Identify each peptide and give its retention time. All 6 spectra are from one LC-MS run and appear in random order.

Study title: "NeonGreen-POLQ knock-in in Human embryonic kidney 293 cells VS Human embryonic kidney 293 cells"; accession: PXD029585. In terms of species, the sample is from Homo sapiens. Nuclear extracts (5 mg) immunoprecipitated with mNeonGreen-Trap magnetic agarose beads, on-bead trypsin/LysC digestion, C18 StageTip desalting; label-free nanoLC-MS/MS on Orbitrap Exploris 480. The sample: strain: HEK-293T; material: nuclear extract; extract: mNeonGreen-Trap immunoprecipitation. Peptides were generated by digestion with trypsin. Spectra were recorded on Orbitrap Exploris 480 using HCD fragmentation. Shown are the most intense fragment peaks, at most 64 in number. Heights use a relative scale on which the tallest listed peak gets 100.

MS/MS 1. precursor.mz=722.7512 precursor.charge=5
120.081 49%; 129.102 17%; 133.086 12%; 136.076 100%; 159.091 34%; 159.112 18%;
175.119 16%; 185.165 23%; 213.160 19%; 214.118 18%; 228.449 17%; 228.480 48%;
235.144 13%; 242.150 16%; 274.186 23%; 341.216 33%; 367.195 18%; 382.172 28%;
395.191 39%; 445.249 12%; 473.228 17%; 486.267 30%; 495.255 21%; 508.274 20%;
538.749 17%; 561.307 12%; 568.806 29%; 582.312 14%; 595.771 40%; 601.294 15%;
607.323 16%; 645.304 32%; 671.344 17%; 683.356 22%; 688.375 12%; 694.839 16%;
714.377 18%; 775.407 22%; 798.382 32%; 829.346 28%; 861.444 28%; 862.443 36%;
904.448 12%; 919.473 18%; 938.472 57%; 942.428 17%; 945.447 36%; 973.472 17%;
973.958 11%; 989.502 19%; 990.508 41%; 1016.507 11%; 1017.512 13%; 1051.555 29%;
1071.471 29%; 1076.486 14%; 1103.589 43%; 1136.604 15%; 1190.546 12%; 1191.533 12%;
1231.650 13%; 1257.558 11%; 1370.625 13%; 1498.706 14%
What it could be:
* VFHGADSDIEWLQKDFGLYVVNMFDTHQAAR [firm, 99%]
Peaks accounted for:
y1	175.12
y4	445.25
y5	582.31
y6	683.36
y7	798.38
y8	945.45
y8++	473.23
y9	1076.49
y9++	538.75
y10	1190.55
y10++	595.77
y11++	645.30
y12++	694.84
b8	829.35
b9	942.43
b10	1071.47
b11	1257.56
b12	1370.63
b13	1498.71
immonium F	120.08
immonium Y	136.08
immonium W	159.09
Eluted at 95.3 min

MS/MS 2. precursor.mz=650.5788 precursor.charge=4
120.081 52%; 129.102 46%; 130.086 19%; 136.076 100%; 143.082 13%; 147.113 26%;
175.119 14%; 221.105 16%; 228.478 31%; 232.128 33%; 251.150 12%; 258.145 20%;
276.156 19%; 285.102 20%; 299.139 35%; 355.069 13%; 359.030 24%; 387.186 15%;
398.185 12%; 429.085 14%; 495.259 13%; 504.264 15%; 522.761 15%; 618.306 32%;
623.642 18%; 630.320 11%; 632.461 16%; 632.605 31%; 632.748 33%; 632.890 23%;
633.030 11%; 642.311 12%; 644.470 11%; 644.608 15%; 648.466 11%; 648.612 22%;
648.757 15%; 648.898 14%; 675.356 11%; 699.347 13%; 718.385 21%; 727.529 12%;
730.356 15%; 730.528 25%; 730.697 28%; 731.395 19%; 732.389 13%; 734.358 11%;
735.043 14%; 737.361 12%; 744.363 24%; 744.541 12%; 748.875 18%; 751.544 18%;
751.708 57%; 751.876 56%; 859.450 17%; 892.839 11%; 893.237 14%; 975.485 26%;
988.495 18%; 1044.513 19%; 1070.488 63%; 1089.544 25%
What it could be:
* HM[Oxidation]LPGLSHNKEHLTEQINVEEK [firm, 99%]
Peaks accounted for:
y1	147.11
y2	276.16
y4	504.26
y5	618.31
y6	731.40
y7	859.45
y8	988.50
y9	1089.54
b2	285.10
b3	398.19
b12++	699.35
b16+++	623.64
y1-H2O	129.10
y1-NH3	130.09
y2-H2O	258.15
y3-H2O	387.19
y18-NH3++	1044.51
b2-CH4SO	221.11
b7-H2O	734.36
Eluted at 36.6 min

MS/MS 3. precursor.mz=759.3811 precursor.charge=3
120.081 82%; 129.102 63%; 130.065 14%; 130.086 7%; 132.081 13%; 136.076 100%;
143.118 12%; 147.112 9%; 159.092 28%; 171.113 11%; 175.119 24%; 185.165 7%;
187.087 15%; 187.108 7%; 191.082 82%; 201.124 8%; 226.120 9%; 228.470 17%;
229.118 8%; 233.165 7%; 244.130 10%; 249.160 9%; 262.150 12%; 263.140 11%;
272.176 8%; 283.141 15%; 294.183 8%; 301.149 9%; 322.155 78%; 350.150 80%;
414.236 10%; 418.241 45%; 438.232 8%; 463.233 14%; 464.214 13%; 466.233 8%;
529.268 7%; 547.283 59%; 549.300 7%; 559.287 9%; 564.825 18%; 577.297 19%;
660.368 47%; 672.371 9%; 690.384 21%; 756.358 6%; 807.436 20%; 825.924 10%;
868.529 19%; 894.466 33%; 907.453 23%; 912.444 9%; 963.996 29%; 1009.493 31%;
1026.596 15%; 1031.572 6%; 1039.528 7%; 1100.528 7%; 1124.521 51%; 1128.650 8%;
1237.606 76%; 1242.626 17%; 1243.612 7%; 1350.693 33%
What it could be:
* YWLYGDKILDDSFIEGVSR [firm, 99%]
Peaks accounted for:
y1	175.12
y2	262.15
y4	418.24
y5	547.28
y6	660.37
y7	807.44
y8	894.47
y9	1009.49
y10	1124.52
y11	1237.61
y12	1350.69
y15++	825.92
y16++	907.45
y17++	964.00
b2	350.15
b3	463.23
b8	1039.53
y5-H2O	529.27
a2	322.16
int VS	187.11
int LD-CO	201.12
int LD	229.12
int DK	244.13
int GDK	301.15
int GDKI	414.24
int YGDK	464.21
immonium F	120.08
immonium Y	136.08
immonium W	159.09
Eluted at 85.9 min

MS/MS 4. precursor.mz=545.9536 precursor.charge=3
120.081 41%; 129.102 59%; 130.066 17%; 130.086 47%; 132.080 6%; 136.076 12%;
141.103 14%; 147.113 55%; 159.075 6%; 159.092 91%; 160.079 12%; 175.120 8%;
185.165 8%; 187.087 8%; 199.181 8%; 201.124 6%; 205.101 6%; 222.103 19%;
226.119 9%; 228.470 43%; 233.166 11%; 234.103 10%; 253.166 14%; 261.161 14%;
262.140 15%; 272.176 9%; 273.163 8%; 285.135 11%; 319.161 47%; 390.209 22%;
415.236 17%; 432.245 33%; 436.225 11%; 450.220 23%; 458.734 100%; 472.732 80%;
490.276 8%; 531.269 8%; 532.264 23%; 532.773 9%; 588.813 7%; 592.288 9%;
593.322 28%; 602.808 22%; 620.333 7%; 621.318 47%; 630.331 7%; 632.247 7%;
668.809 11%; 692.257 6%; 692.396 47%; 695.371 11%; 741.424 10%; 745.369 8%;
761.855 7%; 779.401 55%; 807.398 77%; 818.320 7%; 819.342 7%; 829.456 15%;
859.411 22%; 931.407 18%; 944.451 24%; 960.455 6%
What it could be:
* LRYGMWHFLLGDK [firm, 99%]
Peaks accounted for:
y1	147.11
y2	262.14
y3	319.16
y4	432.25
y6	692.40
y7	829.46
y7++	415.24
b4	490.28
b5	621.32
b6	807.40
b7	944.45
b7++	472.73
b9++	602.81
b12++	745.37
y1-H2O	129.10
y1-NH3	130.09
b2-NH3	253.17
a5	593.32
a6	779.40
int FL-CO	233.17
int FL	261.16
int HF	285.14
immonium F	120.08
immonium Y	136.08
immonium W	159.09
Eluted at 68.4 min

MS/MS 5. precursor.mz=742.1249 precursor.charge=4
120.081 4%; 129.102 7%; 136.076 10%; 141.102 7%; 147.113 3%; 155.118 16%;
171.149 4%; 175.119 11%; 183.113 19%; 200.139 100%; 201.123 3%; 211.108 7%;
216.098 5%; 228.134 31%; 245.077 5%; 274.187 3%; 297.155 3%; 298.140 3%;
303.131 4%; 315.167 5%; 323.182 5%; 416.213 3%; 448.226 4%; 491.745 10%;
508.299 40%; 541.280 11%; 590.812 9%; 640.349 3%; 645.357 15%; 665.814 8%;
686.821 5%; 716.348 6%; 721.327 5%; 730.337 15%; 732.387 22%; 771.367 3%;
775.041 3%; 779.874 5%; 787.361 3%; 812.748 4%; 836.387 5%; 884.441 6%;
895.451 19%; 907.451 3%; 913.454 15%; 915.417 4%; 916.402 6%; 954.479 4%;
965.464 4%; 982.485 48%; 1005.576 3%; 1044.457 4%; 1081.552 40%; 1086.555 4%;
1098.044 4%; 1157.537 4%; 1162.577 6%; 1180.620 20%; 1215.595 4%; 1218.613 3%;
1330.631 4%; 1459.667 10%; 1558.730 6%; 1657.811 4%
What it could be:
* NLSSQLQTGRDLEDEVVVSYSHPHVR [firm, 99%]
Peaks accounted for:
y1	175.12
y2	274.19
y4	508.30
y5	645.36
y5++	323.18
y6	732.39
y7	895.45
y7++	448.23
y8	982.49
y8++	491.75
y9	1081.55
y9++	541.28
y10	1180.62
y10++	590.81
y11++	640.35
y19++	1098.04
y21++	1218.61
y21+++	812.75
y23+++	884.44
y24+++	913.45
b2	228.13
b3	315.17
y8-NH3	965.46
b2-NH3	211.11
b3-H2O	297.16
b3-NH3	298.14
a2	200.14
int LS-H2O	183.11
int LS	201.12
int SQ	216.10
int ED	245.08
int SSQ	303.13
int LSSQ	416.21
immonium Y	136.08
Eluted at 60.0 min

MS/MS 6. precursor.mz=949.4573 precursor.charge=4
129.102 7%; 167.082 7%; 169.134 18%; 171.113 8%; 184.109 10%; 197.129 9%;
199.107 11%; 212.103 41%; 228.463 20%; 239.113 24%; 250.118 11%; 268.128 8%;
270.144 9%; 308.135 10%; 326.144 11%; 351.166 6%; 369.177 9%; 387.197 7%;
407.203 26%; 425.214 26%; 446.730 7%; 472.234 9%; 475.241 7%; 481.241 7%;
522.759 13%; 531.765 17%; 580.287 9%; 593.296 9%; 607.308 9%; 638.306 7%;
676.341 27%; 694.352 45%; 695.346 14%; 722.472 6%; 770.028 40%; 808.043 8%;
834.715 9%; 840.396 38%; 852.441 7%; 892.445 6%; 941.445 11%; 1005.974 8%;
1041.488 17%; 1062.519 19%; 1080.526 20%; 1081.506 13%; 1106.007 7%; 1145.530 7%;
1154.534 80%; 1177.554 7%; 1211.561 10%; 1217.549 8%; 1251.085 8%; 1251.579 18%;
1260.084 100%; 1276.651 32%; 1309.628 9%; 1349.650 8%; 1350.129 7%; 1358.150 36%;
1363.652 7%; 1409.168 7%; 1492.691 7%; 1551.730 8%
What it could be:
* THSVPATPTSTPVPNPEAESSSKEGELDARDLEMSK [firm, 99%]
Peaks accounted for:
y5	607.31
y8++	475.24
y12	1363.65
y13	1492.69
y17++	941.45
y18++	1005.97
y19++	1041.49
y20++	1106.01
y21++	1154.53
y21+++	770.03
y22++	1211.56
y22+++	808.04
y23++	1260.08
y23+++	840.40
y25++	1358.15
b2	239.11
b3	326.14
b4	425.21
b6	593.30
b7	694.35
b9	892.45
b9++	446.73
b11	1080.53
b13	1276.65
b26++	1309.63
y1-H2O	129.10
y21-H2O++	1145.53
y23-H2O++	1251.09
y23-NH3++	1251.58
y25-NH3++	1349.65
b3-H2O	308.14
b4-H2O	407.20
b7-H2O	676.34
b8-H2O++	387.20
b10-H2O++	481.24
b11-H2O	1062.52
b11-H2O++	531.77
b12-H2O++	580.29
int VP-CO	169.13
int TP-CO	171.11
int PN-CO	184.11
int VP	197.13
int TP	199.11
int PN	212.10
int PAT	270.14
Eluted at 50.7 min